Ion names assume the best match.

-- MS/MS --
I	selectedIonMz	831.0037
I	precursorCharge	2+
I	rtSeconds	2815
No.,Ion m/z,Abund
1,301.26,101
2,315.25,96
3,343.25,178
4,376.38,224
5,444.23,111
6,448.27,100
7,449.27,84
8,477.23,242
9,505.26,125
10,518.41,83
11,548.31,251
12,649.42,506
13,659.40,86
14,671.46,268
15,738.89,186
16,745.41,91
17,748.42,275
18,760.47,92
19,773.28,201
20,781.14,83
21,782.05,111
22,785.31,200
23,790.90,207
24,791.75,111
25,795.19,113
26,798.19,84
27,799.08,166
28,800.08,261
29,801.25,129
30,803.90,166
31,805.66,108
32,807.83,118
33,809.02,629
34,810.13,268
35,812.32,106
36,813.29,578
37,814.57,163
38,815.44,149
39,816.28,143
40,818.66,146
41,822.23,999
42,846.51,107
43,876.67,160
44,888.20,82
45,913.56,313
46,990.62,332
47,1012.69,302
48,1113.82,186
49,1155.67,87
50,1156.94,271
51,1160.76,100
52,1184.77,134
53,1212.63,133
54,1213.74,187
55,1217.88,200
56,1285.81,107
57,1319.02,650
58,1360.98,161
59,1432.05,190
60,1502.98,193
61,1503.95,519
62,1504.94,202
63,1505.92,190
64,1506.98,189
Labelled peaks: 376.38 (y1 +K(+229.16)) | 477.23 (y2 +T) | 548.31 (y3 +A) | 649.42 (y4 +T) | 748.42 (y5 +V) | 876.67 (y6 +Q) | 990.62 (y7 +N) | 1160.76 (y8 +K(+42.01)) | 1217.88 (y9 +G) | 1319.02 (y10 +T) | 343.25 (b1 +(+229.16)-I) | 444.23 (b2 +T) | 671.46 (b4 +GK(+42.01)) | 785.31 (b5 +N) | 913.56 (b6 +Q) | 1012.69 (b7 +V) | 1113.82 (b8 +T) | 1184.77 (b9 +A) | 1285.81 (b10 +T) | 315.25 (a1) | 822.23 (prec-H2O^2+)
Interpretation: (+229.16)-ITGK(+42.01)NQVTATK(+229.16) [99%]
Mods: a TMT 6/10/11-plex tag on the N-terminus, acetylation on K4 and a TMT 6/10/11-plex tag on K11; Chemical formula: C67[13C]8H131N17[15N]2O22; Theoretical neutral mass: 1659.9925 Da; Mass error: +0.2 ppm; Explained intensity: 44%; Bond coverage: 10 of 10; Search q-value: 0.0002; Protein: Dihydrolipoyl dehydrogenase, mitochondrial (DLD, P09622); Residues: 156-166; Observed mass: 1659.993 Da

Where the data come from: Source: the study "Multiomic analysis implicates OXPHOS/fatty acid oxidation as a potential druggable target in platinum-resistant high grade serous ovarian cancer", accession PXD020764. Organism of origin: Homo sapiens. The sample: material: cells; health: high grade serous ovarian cancer; extract: acetyl-lysine peptide enrichment (acetylome); multiplexed conditions: cell line pairs (platinum-sensitive and resistant), carboplatin 8 h, 24 h or vehicle, plus bridge channel. Digestion of the proteins employed trypsin. The instrument in this experiment was Orbitrap Fusion; ions were fragmented by CID. Fragment m/z values are accurate only to about 0.5.